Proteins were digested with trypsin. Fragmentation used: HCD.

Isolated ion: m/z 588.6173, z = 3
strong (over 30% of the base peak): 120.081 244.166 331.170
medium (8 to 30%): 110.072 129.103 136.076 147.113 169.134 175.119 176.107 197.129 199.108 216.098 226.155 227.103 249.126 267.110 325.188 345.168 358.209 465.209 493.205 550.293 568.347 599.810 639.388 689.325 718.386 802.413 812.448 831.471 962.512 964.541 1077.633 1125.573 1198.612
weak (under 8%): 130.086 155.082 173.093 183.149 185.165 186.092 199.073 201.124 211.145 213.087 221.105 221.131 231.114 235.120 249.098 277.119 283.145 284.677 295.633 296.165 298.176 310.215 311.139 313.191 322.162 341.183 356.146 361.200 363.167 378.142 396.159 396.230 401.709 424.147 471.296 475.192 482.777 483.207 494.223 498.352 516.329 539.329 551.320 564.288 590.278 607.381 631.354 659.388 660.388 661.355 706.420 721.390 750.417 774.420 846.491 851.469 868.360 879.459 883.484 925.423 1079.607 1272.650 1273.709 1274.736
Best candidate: FESQFYMISDVNKR [99%]
Elemental formula: C79H118N20O24S
Share of listed intensity explained: 26%
Matched peaks: 120.081: imm. F, 136.076: imm. Y, 175.119: y1, 249.126: a2, 277.119: b2, 363.167: int. SQF, 516.329: y4, 631.354: y5, 718.386: y6, 831.471: y7, 962.512: y8, 1125.573: y9, 1272.650: y10